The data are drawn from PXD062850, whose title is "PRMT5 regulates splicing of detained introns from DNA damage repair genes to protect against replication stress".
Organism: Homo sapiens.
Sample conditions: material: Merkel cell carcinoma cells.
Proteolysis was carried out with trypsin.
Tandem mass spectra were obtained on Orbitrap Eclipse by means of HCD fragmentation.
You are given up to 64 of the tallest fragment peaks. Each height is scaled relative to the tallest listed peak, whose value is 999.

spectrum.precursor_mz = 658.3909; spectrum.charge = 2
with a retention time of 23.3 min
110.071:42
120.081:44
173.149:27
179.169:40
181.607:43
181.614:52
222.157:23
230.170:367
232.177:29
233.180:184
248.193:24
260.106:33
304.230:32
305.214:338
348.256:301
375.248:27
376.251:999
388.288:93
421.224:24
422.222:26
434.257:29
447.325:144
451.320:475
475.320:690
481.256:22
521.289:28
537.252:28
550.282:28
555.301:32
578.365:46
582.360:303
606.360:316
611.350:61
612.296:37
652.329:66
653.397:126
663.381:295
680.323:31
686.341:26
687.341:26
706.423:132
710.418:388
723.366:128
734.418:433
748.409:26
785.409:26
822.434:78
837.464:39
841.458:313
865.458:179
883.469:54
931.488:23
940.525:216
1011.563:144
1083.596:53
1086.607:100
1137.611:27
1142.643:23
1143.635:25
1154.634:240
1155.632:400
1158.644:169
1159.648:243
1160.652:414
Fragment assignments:
- MGA internal, 260.106
- whole tag, 305.214
- a1+, 348.256
- b1+, 376.251
- a2+, 447.325
- y1+, 451.320
- b2+, 475.320
- a3+, 578.365
- y2+, 582.360
- b3+, 606.360
- y3+, 653.397
- b4+, 663.381
- a5+, 706.423
- y4+, 710.418
- b5+, 734.418
- a6+, 837.464
- y5+, 841.458
- b6+, 865.458
- y6+, 940.525
Top hit: [TMTpro]-AVMGAMK[TMTpro]
Estimated confidence: 0.99
Molecular formula: C45[13C]14H104N10[15N]4O14S2
Precursor mass error: +1.8 ppm
Intensity explained: 61%
Source protein: Xaa-Pro dipeptidase (PEPD, P12955)
Taxon: Homo sapiens
Precursor neutral mass: 1314.767 Da
Residues the ladder does not order: none